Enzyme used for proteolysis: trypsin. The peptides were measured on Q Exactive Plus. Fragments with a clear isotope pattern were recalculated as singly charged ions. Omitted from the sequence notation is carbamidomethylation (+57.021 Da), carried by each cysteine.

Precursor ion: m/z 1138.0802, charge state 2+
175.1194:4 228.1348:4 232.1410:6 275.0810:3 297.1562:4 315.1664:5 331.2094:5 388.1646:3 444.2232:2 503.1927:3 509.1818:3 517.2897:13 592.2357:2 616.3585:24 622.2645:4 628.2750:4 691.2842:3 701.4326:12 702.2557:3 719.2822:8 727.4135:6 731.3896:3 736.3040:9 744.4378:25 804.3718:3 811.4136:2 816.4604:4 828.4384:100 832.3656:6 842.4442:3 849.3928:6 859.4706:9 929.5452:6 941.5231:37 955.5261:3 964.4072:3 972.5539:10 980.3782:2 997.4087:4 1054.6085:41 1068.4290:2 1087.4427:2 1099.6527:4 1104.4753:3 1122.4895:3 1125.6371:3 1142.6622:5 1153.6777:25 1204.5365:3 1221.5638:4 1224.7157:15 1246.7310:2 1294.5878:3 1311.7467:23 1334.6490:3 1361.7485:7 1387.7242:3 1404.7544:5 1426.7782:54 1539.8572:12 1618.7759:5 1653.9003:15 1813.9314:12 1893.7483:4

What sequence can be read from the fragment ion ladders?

The neutral mass of the precursor (m/z 1138.0802, 2+) is 2274.146 Da.

Start at 19.018 (water plus a proton) and follow the y series from the C-terminus:
y1 175.1194: +156.1016 = R
y2 232.1410: +57.0216 = G
y3 331.2094: +99.0684 = V
y4 517.2897: +186.0803 = W
y5 616.3585: +99.0688 = V
y6 731.3896: +115.0311 = D
y7 828.4384: +97.0488 = P
y8 941.5231: +113.0847 = L/I
y9 1054.6085: +113.0854 = L/I
y10 1153.6777: +99.0692 = V
y11 1224.7157: +71.0380 = A
y12 1311.7467: +87.0310 = S
y13 1426.7782: +115.0315 = D
y14 1539.8572: +113.0790 = L/I
y15 1653.9003: +114.0431 = N
y16 1813.9314: +160.0311 = C(+57.02)
MH+ exceeds the last y ion by 461.22, corresponding to unidentified residues

With a proton (1.007) as the starting point, the b ladder from the N-terminus reads:
b2 228.1348: +227.1275 = perhaps A + R, or L/I + N, or Q + V (order unknown)
b3 315.1664: +87.0316 = S
b5 622.2645: +307.0981 = perhaps C(+57.02) + F (order unknown)
b6 736.3040: +114.0395 = N
b7 849.3928: +113.0888 = L/I
b ion 1122.4895: +273.0967 = perhaps C(+57.02) + L/I, or S + W (order unknown)
b ion 1221.5638: +99.0743 = V
b ion 1334.6490: +113.0852 = L/I

Across the two ladders, b 315.1664 to the complement of y 1813.9314: 147.06 = F

These singly charged ions give only part of the sequence: <227.1275>SFCNLDSAVLLPDVWVGR. L stands for leucine or isoleucine, which have the same mass.

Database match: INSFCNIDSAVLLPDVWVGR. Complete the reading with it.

227.1275 = IN (calculated 227.127)
Calculated mass 2274.147 Da; observed 2274.146 Da.

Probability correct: 99%
Annotated peaks: y1 (175.1194); b2 (228.1348); y2 (232.1410); int(CN) (275.0810); b3-H2O (297.1562); b3 (315.1664); y3 (331.2094); int(CNI) (388.1646); b4-H2O (444.2232); int(CNID) (503.1927); int(NSFC) (509.1818); y4 (517.2897); y5 (616.3585); b5 (622.2645); b6-NH3 (719.2822); y6 (731.3896); b6 (736.3040); y7-NH3 (811.4136); y7 (828.4384); b7-NH3 (832.3656); b7 (849.3928); y8 (941.5231); y9 (1054.6085); b10-H2O (1104.4753); b10 (1122.4895); y10 (1153.6777); b11-NH3 (1204.5365); b11 (1221.5638); y11 (1224.7157); y12 (1311.7467); b12 (1334.6490); y13 (1426.7782); y14 (1539.8572); y15 (1653.9003); y16 (1813.9314)